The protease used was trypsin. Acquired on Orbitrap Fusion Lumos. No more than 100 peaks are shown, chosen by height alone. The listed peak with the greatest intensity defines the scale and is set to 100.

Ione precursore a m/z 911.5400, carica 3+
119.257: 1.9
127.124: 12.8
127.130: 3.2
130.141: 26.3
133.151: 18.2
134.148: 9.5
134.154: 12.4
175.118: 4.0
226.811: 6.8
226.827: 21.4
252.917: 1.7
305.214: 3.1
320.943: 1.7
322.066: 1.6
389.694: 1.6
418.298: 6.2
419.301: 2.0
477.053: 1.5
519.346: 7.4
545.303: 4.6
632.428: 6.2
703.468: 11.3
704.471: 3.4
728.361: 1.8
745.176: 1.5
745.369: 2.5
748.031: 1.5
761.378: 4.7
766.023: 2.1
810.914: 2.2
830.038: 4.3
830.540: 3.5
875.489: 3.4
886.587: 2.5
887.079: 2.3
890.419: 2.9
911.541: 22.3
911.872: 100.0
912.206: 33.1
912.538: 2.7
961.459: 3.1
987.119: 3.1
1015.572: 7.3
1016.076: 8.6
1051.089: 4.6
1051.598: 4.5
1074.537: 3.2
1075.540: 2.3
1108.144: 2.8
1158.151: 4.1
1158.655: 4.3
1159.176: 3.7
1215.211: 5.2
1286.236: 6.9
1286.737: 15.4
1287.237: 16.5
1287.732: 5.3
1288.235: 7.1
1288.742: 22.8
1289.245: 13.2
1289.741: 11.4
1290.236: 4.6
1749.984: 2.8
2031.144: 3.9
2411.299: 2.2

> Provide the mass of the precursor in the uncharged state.
2731.598 Da. Working: subtract the proton mass 1.00728 from the m/z, then multiply by 3.

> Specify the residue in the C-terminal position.
R = arginine.

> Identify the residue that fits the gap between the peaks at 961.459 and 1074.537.
The gap equals 113.078 and corresponds to leucine or isoleucine (L/I), which has a residue mass of 113.084.

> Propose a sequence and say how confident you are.
  (tmtpro)-LTIAPALLK(tmtpro)ELAESEGAIER: almost certain, 99%

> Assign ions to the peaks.
127.12 [reporter], 127.13 [reporter], 130.14 [reporter], 133.15 [reporter], 134.15 [reporter], 134.15 [reporter], 175.12 [y1], 305.21 [cleaved tag], 418.30 [b1], 419.30 [b1 M+1], 519.35 [b2], 545.30 [y5], 632.43 [b3], 703.47 [b4], 704.47 [b4 M+1], 761.38 [y7], 830.04 [b10(2+)], 830.54 [b10(2+) M+1], 886.59 [b11(2+)], 890.42 [y8], 911.54 [p(3+)], 961.46 [y9], 1015.57 [y16(2+)], 1016.08 [y16(2+) M+1], 1051.09 [y17(2+)], 1051.60 [y17(2+) M+1], 1074.54 [y10], 1075.54 [y10 M+1], 1158.15 [y19(2+)], 1158.66 [y19(2+) M+1], 1215.21 [b18(2+)]

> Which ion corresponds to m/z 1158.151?
Assignment for m/z 1158.151: y19(2+), i.e. the last 19 residues (TIAPALLKELAESEGAIER), charge 2+.